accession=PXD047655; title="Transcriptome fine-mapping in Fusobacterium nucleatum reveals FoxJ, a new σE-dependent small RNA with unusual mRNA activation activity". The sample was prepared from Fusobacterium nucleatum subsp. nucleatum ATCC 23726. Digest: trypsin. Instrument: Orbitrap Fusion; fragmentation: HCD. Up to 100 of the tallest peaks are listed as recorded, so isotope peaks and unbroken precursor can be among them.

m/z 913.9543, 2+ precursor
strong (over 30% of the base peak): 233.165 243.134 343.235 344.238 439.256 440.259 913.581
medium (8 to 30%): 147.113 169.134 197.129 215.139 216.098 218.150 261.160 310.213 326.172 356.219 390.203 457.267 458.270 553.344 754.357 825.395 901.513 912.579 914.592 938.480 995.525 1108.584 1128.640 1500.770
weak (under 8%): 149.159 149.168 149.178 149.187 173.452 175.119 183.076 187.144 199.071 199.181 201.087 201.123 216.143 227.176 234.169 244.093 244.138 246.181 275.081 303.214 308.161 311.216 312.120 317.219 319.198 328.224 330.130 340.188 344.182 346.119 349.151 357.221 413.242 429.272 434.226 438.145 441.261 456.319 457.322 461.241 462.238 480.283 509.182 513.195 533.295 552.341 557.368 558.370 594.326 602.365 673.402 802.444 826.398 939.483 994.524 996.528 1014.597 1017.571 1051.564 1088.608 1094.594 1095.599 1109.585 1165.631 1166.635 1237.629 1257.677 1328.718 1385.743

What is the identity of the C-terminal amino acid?
It is lysine (K).

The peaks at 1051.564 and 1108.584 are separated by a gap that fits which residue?
The gap is 57.020, which matches glycine (G), residue mass 57.021.

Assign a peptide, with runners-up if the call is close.
FIEAEEGLLAC[Carbamidomethyl]NYVAK
Probability: 99%

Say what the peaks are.
147.113 [y(1)], 201.123 [y(2)-NH3], 218.150 [y(2)], 233.165 [a(2)], 234.169 [a(2) 13C], 261.160 [b(2)], 312.120 [EAE-H2O internal], 317.219 [y(3)], 330.130 [EAE internal], 346.119 [AC[Carbamidomethyl]N internal], 390.203 [b(3)], 413.242 [EGLL internal], 438.145 [C[Carbamidomethyl]NY internal], 461.241 [b(4)], 480.283 [y(4)], 509.182 [AC[Carbamidomethyl]NY internal], 594.326 [y(5)], 754.357 [y(6)], 825.395 [y(7)], 826.398 [y(7) 13C], 938.480 [y(8)], 939.483 [y(8) 13C], 1051.564 [y(9)], 1108.584 [y(10)], 1109.585 [y(10) 13C], 1237.629 [y(11)]